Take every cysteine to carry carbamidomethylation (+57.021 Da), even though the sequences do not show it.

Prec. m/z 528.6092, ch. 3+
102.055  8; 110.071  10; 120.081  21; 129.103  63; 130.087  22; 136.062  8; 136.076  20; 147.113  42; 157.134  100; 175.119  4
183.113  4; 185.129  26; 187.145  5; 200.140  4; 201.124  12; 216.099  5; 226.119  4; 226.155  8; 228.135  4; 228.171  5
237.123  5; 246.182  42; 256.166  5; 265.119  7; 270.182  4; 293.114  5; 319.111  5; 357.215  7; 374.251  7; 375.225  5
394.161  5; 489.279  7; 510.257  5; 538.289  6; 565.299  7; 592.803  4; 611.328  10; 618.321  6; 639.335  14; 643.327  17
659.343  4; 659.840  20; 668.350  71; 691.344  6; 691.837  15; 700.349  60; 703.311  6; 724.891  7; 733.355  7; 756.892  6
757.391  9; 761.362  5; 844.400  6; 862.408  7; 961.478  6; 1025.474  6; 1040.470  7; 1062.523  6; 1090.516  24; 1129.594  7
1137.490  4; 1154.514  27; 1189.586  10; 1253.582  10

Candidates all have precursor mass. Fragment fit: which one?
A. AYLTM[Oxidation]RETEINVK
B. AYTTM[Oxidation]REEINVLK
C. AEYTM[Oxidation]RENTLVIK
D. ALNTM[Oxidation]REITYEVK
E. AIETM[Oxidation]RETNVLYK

Selected: D, ALNTM[Oxidation]REITYEVK.

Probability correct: 99%
Labelled peaks:
102.055  E immonium
129.103  y_1-H2O
130.087  y_1-NH3
136.076  Y immonium
147.113  y_1
157.134  a_2
185.129  b_2
200.140  internal-LN-CO
216.099  internal-NT
228.135  internal-LN
228.171  y_2-H2O
237.123  internal-TY-CO
246.182  y_2
265.119  internal-TY
293.114  internal-YE
357.215  y_3-H2O
375.225  y_3
394.161  internal-TYE
538.289  y_4
592.803  y_9^2+
611.328  y_10-CH4SO^2+
639.335  y_5
643.327  y_10^2+
668.350  y_11-CH4SO^2+
691.344  y_11-H2O^2+
691.837  y_11-NH3^2+
700.349  y_11^2+
724.891  y_12-CH4SO^2+
756.892  y_12^2+
757.391  y_12^2+ M+1